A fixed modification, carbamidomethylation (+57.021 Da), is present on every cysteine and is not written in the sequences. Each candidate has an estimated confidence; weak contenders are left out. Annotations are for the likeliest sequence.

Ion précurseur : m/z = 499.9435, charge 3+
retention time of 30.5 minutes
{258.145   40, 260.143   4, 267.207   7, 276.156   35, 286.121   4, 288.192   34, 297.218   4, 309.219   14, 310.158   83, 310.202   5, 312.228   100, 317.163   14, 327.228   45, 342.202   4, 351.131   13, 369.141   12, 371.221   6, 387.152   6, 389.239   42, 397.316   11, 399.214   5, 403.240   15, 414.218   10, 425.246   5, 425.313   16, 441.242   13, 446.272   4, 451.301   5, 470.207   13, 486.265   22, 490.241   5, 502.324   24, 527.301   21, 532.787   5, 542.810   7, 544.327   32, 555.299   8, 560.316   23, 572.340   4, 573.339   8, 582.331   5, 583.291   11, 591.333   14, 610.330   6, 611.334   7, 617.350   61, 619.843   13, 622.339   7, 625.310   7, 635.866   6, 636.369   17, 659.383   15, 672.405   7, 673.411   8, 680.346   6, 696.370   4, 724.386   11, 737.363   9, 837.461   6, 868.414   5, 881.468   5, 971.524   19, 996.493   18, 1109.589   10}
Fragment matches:
| m/z | ion |
|---|---|
| 276.156 | y2 +EK |
| 389.239 | y3 +L |
| 502.324 | y4 +L |
| 617.350 | y5 +D |
| 971.524 | y6 +K(bio) |
| 486.265 | y6 2+ |
| 542.810 | y7 2+ +L |
| 591.333 | y8 2+ +P |
| 619.843 | y9 2+ +G |
| 260.143 | b2 +KM |
| 317.163 | b3 +G |
| 414.218 | b4 +P |
| 527.301 | b5 +L |
| 881.468 | b6 +K(bio) |
| 441.242 | b6 2+ |
| 996.493 | b7 +D |
| 1109.589 | b8 +L |
| 555.299 | b8 2+ |
| 258.145 | y2-H2O |
| 582.331 | y8-H2O 2+ |
| 611.334 | y9-NH3 2+ |
| 490.241 | b7-NH3 2+ |
| 286.121 | internal MGP |
| 342.202 | internal DLL |
| 583.291 | internal LK(bio)D |
| 622.339 | internal GPLK(bio) |
| 680.346 | internal PLK(bio)D |
| 696.370 | internal LK(bio)DL |
Candidate: KMGPLK(bio)DLLEK
Estimated probability: 90%
Competing matches: n/a
Mods: biotinylation on K6
Elemental formula: C67H116N16O18S2
Calculated mass: 1496.8095 Da
Precursor mass error: -0.5 ppm
Share of listed intensity explained: 43%
Cleavages seen: 8 of 10
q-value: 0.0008
Protein match: Signal recognition particle protein (ffh, A0AAE6G2Y4)
Order taken from the database: K1-M2, E10-K11

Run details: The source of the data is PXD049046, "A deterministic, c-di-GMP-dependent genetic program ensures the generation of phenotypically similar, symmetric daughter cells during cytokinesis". The sample originates from Myxococcus xanthus. Conditions of this sample: material: cells; treatment: biotin 100 µM and cephalexin 35 µg/ml; time: 4 h; medium: 1% CTT liquid medium; extract: streptavidin enrichment of biotinylated proteins, on-bead tryptic digest. For digestion, trypsin was used. Instrument = Orbitrap Exploris 480; fragmentation = HCD.